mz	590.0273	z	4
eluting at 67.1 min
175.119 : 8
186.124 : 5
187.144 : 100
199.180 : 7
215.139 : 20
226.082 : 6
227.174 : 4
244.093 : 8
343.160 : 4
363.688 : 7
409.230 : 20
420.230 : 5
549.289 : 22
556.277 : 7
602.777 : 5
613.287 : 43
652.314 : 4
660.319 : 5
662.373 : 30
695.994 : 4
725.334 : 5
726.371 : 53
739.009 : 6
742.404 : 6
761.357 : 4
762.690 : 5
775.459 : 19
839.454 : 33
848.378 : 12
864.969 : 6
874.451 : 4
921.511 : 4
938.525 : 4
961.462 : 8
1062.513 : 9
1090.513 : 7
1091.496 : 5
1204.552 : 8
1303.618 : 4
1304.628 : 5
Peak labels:
y1+	175.12
y11++	725.33
y16+++	695.99
y17+++	739.01
y18+++	762.69
b7+	761.36
Rank 1: AAEFRADFPSRHDWDSFFR (85%)
Modified residues: none
Elemental formula: C108H145N31O30
Calculated mass: 2356.0774 Da
Precursor mass error: +1.2 ppm
Bonds covered: 6 of 18
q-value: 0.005
Protein: A-kinase anchoring protein 17A (Akap17a, A0AAA9WW07)
Species: Mus musculus
Observed mass: 2356.080 Da
Probable co-eluting peptide: TIIDKSSEMGIENVILGM[Oxidation]PHR, 4+, precursor 589.81. Ions: b2+ 215.14, y3+ 409.23, y5+ 613.29, y6+ 726.37, y7+ 839.45, b8+ 874.45, y8+ 938.53, b10+ 1062.51

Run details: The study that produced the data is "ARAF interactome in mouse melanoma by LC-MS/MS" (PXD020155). Organism(s): Mus musculus. The sample: strain: NRAS-mutated mouse melanoma cells; material: cultured melanoma cells; medium: HAM F-12 with 10% fetal bovine serum; extract: anti-ARAF immunoprecipitation, on-bead tryptic digest. Cleavage enzyme: trypsin. Instrument: Q Exactive HF-X; fragmentation: HCD.